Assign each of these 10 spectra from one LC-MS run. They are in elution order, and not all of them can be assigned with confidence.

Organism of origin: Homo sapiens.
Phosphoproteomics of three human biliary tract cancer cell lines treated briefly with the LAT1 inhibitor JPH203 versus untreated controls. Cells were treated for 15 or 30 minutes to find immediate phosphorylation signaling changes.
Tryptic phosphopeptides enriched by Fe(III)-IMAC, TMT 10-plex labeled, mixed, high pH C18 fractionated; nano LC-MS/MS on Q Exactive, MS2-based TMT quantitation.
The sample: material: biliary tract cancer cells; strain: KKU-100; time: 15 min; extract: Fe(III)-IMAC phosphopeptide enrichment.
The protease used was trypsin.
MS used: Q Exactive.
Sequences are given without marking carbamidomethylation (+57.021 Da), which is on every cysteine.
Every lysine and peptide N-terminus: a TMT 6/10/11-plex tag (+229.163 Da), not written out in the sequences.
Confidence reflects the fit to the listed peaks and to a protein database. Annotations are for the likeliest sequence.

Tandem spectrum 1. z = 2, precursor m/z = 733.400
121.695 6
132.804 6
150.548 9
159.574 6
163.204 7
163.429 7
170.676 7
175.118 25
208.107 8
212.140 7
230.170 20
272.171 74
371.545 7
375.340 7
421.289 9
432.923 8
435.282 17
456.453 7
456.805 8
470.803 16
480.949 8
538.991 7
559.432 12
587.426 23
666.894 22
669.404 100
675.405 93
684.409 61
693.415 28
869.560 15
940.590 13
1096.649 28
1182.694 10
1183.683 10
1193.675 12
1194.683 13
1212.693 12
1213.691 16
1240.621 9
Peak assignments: 175.118 y_1+, 272.171 y_2+, 587.426 b_1+, 869.560 b_4+, 435.282 b_4++, 940.590 b_5+, 470.803 b_5++, 1096.649 b_7-H3PO4+, 559.432 a_1+, 684.409 precursor-H3PO4++, 230.170 tag ion
Putative peptide: KGPQASS[Phospho]PR (95%)

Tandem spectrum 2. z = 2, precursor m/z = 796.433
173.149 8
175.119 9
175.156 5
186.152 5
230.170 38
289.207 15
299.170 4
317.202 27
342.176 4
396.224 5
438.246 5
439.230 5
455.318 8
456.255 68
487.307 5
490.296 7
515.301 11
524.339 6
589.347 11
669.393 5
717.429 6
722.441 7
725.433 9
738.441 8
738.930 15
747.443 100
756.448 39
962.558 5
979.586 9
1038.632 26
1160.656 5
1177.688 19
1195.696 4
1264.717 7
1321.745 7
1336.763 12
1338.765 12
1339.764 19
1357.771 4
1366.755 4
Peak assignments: 175.119 y_1+, 456.255 y_4+, 317.202 b_1+, 515.301 b_3+, 342.176 y_3-NH3+, 438.246 y_4-H2O+, 439.230 y_4-NH3+, 979.586 y_7-H3PO4+, 490.296 y_7-H3PO4++, 1177.688 y_9-H3PO4+, 589.347 y_9-H3PO4++, 1038.632 b_6-H3PO4+, 289.207 a_1+, 487.307 a_3+, 747.443 precursor-H3PO4++, 455.318 internal-PK, 230.170 tag ion
Putative peptide: SPTPKS[Phospho]PPSR (90%)

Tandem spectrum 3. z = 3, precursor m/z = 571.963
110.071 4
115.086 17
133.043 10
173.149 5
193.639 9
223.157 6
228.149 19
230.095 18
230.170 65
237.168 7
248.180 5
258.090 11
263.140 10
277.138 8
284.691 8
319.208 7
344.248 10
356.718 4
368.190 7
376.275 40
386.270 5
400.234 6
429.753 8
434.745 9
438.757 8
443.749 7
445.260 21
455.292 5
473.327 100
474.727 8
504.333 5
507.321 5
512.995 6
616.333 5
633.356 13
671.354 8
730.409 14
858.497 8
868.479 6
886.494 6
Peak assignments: 376.275 y_1+, 473.327 y_2+, 237.168 y_2++, 633.356 y_3+, 730.409 y_4+, 386.270 b_1+, 193.639 b_1++, 277.138 b_2++, 616.333 y_3-NH3+, 455.292 b_2-H3PO4+, 228.149 b_2-H3PO4++, 284.691 b_3-H3PO4++, 368.190 b_4-H2O++, 356.718 b_5-H3PO4++, 400.234 b_6-H3PO4++, 886.494 b_7-H3PO4+, 443.749 b_7-H3PO4++, 230.095 internal-PC-CO, 258.090 internal-PC, 133.043 imm(C(cam)), 230.170 tag ion
Putative peptide: RS[Phospho]LSGSSPCPK (99%)

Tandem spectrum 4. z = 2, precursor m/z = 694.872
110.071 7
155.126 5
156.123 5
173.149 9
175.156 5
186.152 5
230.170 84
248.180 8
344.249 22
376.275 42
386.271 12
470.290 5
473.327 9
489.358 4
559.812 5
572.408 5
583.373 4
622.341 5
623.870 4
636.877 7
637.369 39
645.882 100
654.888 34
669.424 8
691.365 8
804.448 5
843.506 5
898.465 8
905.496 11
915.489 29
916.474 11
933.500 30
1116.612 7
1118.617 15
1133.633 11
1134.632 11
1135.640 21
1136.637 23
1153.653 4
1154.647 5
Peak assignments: 376.275 y_1+, 622.341 y_3+, 386.271 b_1+, 691.365 y_4-H3PO4+, 804.448 y_5-H3PO4+, 905.496 y_6-H3PO4+, 470.290 b_2-NH3+, 583.373 b_3-NH3+, 669.424 b_4-H3PO4+, 915.489 b_6-H3PO4+, 572.408 a_3+, 645.882 precursor-H3PO4++, 230.170 tag ion
Putative peptide: RTLS[Phospho]MDK (98%)

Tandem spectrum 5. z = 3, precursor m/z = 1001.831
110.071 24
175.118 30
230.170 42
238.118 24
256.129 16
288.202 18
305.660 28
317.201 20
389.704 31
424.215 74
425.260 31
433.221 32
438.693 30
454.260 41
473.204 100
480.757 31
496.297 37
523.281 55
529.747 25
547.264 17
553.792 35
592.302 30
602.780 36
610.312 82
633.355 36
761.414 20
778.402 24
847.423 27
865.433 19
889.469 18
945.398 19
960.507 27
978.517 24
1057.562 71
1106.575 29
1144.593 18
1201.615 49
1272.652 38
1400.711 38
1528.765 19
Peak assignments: 175.118 y_1+, 288.202 y_2+, 425.260 y_3+, 496.297 y_4+, 633.355 y_5+, 761.414 y_6+, 889.469 y_7+, 960.507 y_8+, 480.757 y_8++, 1057.562 y_9+, 1144.593 y_10+, 1201.615 y_11+, 1272.652 y_12+, 1400.711 y_14+, 1528.765 y_16+, 317.201 b_1+, 454.260 b_2+, 438.693 b_6++, 602.780 b_9++, 592.302 y_11-H2O++, 523.281 b_3-H2O+, 610.312 b_4-H3PO4+, 305.660 b_4-H3PO4++, 778.402 b_6-H3PO4+, 389.704 b_6-H3PO4++, 865.433 b_7-H3PO4+, 945.398 b_7-H2O+, 433.221 b_7-H3PO4++, 473.204 b_7-H2O++, 978.517 b_8-H3PO4+, 529.747 b_8-H2O++, 1106.575 b_9-H3PO4+, 553.792 b_9-H3PO4++, 238.118 internal-PAS-H2O, 256.129 internal-PAS, 110.071 imm(H), 230.170 tag ion
Putative peptide: SHSS[Phospho]PASLQLGTGAGAAGSPAQQHAHLR (75%) / SHS[Phospho]SPASLQLGTGAGAAGSPAQQHAHLR (20%)

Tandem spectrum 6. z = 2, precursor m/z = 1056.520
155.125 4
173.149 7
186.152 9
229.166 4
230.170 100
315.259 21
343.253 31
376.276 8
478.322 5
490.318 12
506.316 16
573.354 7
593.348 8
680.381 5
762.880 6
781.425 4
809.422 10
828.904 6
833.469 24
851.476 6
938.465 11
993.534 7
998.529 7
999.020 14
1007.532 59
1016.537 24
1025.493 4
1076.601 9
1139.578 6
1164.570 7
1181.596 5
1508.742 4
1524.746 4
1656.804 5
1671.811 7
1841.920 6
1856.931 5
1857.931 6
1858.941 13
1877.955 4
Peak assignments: 376.276 y_1+, 490.318 y_2+, 343.253 b_1+, 506.316 b_2+, 593.348 b_3+, 680.381 b_4+, 809.422 b_5+, 938.465 b_6+, 1025.493 b_7+, 1181.596 b_8+, 573.354 y_3-H3PO4+, 833.469 y_5-H3PO4+, 1076.601 y_7-H3PO4+, 1508.742 y_11-H3PO4+, 1671.811 y_12-H3PO4+, 1164.570 b_8-NH3+, 1524.746 b_11-H3PO4+, 762.880 b_11-H3PO4++, 315.259 a_1+, 478.322 a_2+, 781.425 a_5+, 1007.532 precursor-H3PO4++, 230.170 tag ion
Putative peptide: LYSSEESRPYT[Phospho]NK (99%)

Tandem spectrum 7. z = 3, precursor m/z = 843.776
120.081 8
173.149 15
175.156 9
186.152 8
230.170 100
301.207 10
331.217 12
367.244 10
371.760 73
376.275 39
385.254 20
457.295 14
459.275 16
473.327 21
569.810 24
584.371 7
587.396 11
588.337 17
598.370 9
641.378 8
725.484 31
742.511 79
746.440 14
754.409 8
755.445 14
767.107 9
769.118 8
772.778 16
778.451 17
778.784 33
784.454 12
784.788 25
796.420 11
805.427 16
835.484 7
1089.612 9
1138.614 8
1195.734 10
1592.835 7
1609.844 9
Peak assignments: 376.275 y_1+, 742.511 y_4+, 371.760 y_4++, 1195.734 y_8+, 598.370 y_8++, 331.217 b_1+, 459.275 b_2+, 725.484 y_4-NH3+, 641.378 b_4-H3PO4+, 367.244 internal-PLR, 230.170 tag ion
Putative peptide: TQLS[Phospho]QGRSS[Phospho]PQLDPLRK (50%) / TQLSQGRS[Phospho]S[Phospho]PQLDPLRK (20%) / TQLS[Phospho]QGRS[Phospho]SPQLDPLRK (20%)

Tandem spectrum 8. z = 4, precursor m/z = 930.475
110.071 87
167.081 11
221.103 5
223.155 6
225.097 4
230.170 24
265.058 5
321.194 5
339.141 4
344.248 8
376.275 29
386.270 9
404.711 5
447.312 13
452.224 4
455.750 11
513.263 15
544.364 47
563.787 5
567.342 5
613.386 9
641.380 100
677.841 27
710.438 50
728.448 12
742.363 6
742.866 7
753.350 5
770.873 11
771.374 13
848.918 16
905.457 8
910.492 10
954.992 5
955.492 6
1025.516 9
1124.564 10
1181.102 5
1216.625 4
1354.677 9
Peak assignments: 376.275 y_1+, 447.312 y_2+, 544.364 y_3+, 404.711 y_5++, 955.492 y_15++, 386.270 b_1+, 910.492 b_6+, 455.750 b_6++, 1025.516 b_7+, 513.263 b_7++, 563.787 b_8++, 1354.677 b_10+, 677.841 b_10++, 742.363 b_11++, 770.873 b_12++, 848.918 b_14++, 905.457 b_15++, 954.992 b_16++, 613.386 y_4-H3PO4+, 710.438 y_5-H3PO4+, 567.342 b_3-NH3+, 225.097 internal-HS, 265.058 internal-PS[Phospho], 339.141 internal-HSN, 452.224 internal-HSNI, 110.071 imm(H), 230.170 tag ion, 742.866 b_11++ iso1, 771.374 b_12++ iso1
Putative peptide: RPTPNDDTLDEGVGLVHSNIATEHIPS[Phospho]PAK (95%)

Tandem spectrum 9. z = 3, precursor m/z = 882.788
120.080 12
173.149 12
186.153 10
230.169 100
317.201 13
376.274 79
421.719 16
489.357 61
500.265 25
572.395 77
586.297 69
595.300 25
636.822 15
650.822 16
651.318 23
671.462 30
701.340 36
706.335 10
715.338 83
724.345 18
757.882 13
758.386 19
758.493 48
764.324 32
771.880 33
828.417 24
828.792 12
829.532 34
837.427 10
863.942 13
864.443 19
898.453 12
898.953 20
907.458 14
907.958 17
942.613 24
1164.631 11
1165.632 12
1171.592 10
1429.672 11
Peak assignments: 376.274 y_1+, 489.357 y_2+, 317.201 b_1+, 764.324 b_11++, 572.395 y_3-CH4SO+, 671.462 y_4-CH4SO+, 758.493 y_5-CH4SO+, 829.532 y_6-CH4SO+, 942.613 y_7-CH4SO+, 500.265 b_3-H3PO4+, 421.719 b_6-H3PO4++, 1171.592 b_9-H3PO4+, 586.297 b_9-H3PO4++, 650.822 b_10-H3PO4++, 1429.672 b_11-H3PO4+, 715.338 b_11-H3PO4++, 771.880 b_12-H3PO4++, 828.417 b_13-H3PO4++, 863.942 b_14-H3PO4++, 907.458 b_15-H3PO4++, 230.169 tag ion, 651.318 b_10-H3PO4++ iso1, 864.443 b_14-H3PO4++ iso1, 907.958 b_15-H3PO4++ iso1
Putative peptide: SNS[Phospho]GRELTDEEILASVM[Oxidation]IK (90%)

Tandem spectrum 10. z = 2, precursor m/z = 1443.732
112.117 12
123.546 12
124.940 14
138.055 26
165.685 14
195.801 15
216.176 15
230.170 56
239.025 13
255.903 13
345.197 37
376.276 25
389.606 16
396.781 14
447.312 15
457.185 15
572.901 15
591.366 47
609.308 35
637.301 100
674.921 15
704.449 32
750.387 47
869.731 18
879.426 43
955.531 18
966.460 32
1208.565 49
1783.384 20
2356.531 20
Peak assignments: 376.276 y_1+, 447.312 y_2+, 591.366 y_4+, 704.449 y_5+, 345.197 b_1+, 637.301 b_3+, 750.387 b_4+, 879.426 b_5+, 966.460 b_6+, 1208.565 b_8+, 955.531 y_17-H3PO4++, 609.308 a_3+, 230.170 tag ion
Putative peptide: DYEIESQNPLAS[Phospho]PTNTLLGSAK (45%) / DYEIESQNPLASPTNT[Phospho]LLGSAK (25%) / DYEIESQNPLASPT[Phospho]NTLLGSAK (15%)